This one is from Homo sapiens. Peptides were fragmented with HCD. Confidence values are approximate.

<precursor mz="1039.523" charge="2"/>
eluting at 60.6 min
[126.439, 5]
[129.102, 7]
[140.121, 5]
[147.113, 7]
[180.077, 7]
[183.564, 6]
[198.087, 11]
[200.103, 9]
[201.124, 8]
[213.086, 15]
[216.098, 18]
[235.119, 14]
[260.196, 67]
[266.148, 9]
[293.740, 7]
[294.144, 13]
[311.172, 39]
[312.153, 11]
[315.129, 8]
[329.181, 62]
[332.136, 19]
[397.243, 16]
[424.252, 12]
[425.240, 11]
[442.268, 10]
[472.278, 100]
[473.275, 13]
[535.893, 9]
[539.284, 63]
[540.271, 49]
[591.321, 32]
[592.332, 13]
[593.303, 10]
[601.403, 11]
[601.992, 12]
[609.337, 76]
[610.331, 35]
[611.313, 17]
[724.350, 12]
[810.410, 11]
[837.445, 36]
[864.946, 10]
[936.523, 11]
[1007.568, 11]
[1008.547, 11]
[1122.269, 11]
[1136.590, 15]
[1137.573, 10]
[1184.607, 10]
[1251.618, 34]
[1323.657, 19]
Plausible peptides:
  QSLLDAQADEAVLDHPDLK | firm
Calculated monoisotopic mass: 2077.0328 Da
Share of listed intensity explained: 78%
From protein: COMM domain-containing protein 3 (COMMD3, Q9UBI1)
Protein positions: 34-52
Species: Homo sapiens
Residues the ladder does not order: Q1-S2, D5-A8, P16-D17
Peak labels:
- 147.113: y1
- 260.196: y2
- 472.278: y4
- 609.337: y5
- 724.350: y6
- 837.445: y7
- 936.523: y8
- 1007.568: y9
- 1136.590: y10
- 1251.618: y11
- 216.098: b2
- 329.181: b3
- 442.268: b4
- 129.102: y1-H2O
- 591.321: y5-H2O
- 198.087: b2-H2O
- 311.172: b3-H2O
- 312.153: b3-NH3
- 424.252: b4-H2O
- 425.240: b4-NH3
- 539.284: b5-H2O
- 540.271: b5-NH3
- 610.331: b6-H2O
- 611.313: b6-NH3
- 810.410: b8-NH3
- 200.103: internal AQ
- 201.124: internal SL
- 213.086: internal PD
- 235.119: internal HP
- 315.129: internal DAQ